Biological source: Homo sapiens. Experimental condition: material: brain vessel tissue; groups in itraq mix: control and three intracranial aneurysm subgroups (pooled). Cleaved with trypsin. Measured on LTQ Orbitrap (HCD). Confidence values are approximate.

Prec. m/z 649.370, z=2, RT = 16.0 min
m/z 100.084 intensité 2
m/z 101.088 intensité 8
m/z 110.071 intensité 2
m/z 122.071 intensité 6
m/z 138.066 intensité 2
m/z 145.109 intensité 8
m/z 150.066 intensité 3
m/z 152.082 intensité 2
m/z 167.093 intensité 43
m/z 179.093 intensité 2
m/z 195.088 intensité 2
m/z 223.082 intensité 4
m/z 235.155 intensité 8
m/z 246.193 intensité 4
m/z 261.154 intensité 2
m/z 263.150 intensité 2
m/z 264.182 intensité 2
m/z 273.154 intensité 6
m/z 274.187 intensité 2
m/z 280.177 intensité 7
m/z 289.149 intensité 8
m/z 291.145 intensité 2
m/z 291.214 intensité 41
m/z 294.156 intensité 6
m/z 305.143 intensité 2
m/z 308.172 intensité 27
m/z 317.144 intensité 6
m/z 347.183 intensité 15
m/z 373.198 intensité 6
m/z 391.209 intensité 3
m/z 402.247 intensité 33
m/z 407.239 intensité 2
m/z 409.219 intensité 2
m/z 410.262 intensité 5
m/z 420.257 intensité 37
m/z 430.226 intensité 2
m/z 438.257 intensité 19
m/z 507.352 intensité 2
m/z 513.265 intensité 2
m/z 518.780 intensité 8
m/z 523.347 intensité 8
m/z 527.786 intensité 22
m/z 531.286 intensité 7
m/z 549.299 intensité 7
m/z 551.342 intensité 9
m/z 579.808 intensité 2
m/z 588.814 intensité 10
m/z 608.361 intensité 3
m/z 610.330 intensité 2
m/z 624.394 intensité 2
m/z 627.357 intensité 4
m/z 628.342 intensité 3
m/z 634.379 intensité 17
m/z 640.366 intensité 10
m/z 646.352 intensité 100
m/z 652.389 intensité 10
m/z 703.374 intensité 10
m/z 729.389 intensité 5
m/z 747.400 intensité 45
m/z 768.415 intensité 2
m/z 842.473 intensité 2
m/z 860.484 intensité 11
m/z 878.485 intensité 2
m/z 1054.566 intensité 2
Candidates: {"[iTRAQ4plex]-VH[Carbamidomethyl]LTPEEK[iTRAQ4plex]": 0.90}
Modified residues: an iTRAQ 4-plex tag on the N-terminus, carbamidomethylation on H2 and an iTRAQ 4-plex tag on K8 | Chemical formula: C52[13C]6H96N14[15N]2O17 | Share of listed intensity explained: 71% | Precursor neutral mass: 1296.725 Da
Annotated peaks: 646.35 [y4]; 747.40 [y5]; 291.21 [y1]; 420.26 [y2]; 402.25 [y2-H2O]; 308.17 [int H[Carbamidomethyl]L]; 527.79 [y7 2+]; 438.26 [b2]; 634.38 [b4-H2O]; 860.48 [y6]; 652.39 [b4]; 640.37 [parent-H2O 2+]; 551.34 [b3]; 518.78 [y7-H2O 2+]; 523.35 [a3]; 145.11 [intact tag]; 280.18 [int H[Carbamidomethyl]L-CO]; 531.29 [y3-H2O]; 549.30 [y3]; 729.39 [y5-H2O]; 410.26 [a2]; 628.34 [y4-H2O]; 391.21 [int H[Carbamidomethyl]LT-H2O]; 110.07 [imm(H)]; 878.49 [b6]; 409.22 [int H[Carbamidomethyl]LT]; 842.47 [y6-H2O]; 624.39 [a4]; 274.19 [y1-NH3]; 1054.57 [y7]